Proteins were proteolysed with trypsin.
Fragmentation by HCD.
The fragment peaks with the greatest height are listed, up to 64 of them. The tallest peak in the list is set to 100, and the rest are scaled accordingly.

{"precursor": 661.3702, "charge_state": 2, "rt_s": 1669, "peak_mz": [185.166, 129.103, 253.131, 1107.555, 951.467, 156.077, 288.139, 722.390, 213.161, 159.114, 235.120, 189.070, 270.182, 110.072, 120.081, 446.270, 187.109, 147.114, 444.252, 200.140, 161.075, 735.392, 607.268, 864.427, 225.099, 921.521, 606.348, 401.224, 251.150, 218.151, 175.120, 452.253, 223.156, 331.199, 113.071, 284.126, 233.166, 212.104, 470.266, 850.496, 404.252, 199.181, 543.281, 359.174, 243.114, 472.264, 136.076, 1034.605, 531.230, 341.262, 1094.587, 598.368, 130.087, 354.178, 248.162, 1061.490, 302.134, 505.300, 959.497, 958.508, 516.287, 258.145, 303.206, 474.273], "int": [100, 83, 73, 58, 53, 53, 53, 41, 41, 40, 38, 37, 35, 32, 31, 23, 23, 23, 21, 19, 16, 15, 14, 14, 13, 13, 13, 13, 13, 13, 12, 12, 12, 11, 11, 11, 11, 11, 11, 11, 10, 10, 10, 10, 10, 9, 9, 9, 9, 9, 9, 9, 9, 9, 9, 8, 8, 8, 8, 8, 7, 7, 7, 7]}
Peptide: GMVLAKPGTITPH
P(correct): 99%
Competing matches: none close
Mods: none; Formula: C59H100N16O16S; Calculated mass: 1320.7224 Da; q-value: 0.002; Precursor neutral mass: 1320.726 Da; Peptide ends: one end was not made by the enzyme; Residues the ladder does not order: G1-M2, P7-I10
Identified fragments:
| m/z | ion |
|---|---|
| 253.131 | y2 |
| 156.077 | y1 |
| 288.139 | b3 |
| 722.390 | y7 |
| 235.120 | y2-H2O |
| 189.070 | b2 |
| 110.072 | immonium H |
| 161.075 | a2 |
| 921.521 | y9 |
| 401.224 | b4 |
| 452.253 | y9-H2O(2+) |
| 470.266 | int PGTIT |
| 472.264 | b5 |
| 1034.605 | y10 |
| 354.178 | y3 |